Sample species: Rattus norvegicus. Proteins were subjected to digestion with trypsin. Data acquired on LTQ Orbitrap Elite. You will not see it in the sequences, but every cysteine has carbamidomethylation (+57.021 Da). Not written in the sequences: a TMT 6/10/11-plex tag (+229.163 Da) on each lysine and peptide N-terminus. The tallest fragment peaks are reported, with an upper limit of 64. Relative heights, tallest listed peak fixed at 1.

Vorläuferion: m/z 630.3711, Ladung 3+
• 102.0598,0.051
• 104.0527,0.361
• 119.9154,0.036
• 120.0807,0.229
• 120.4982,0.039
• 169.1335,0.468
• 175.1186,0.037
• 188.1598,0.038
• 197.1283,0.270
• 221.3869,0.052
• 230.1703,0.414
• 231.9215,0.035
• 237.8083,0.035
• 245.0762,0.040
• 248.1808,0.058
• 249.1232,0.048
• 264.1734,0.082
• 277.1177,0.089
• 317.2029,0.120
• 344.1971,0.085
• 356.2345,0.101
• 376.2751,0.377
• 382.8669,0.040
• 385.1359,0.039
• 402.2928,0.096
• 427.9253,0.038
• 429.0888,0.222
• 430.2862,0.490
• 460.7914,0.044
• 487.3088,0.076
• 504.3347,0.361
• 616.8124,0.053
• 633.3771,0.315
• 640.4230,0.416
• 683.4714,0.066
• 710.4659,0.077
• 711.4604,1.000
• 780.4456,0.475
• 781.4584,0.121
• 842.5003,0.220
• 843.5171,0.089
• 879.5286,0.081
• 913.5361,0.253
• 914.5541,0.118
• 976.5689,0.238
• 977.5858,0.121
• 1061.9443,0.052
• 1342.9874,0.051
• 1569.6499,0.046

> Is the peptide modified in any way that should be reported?
No, nothing to report.

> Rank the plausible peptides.
SIPLAMAPVFEQK - firm, 99%

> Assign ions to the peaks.
| m/z | ion |
|---|---|
| 104.05 | imm(M) |
| 120.08 | imm(F) |
| 169.13 | int. PV-CO |
| 197.13 | int. PV |
| 230.17 | cleaved tag |
| 249.12 | int. FE-CO |
| 277.12 | int. FE |
| 317.20 | b1 |
| 344.20 | int. PVF |
| 376.28 | y1 |
| 402.29 | a2 |
| 430.29 | b2 |
| 487.31 | y2-NH3 |
| 504.33 | y2 |
| 633.38 | y3 |
| 640.42 | b4 |
| 711.46 | b5 |
| 780.45 | y4 |
| 842.50 | b6 |
| 913.54 | b7 |
| 976.57 | y6 |

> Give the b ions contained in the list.
b1, b2, b4, b5, b6 and b7.

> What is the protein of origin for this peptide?
Coatomer subunit gamma-2 (Copg2, D4ABY2), residues 577 to 589.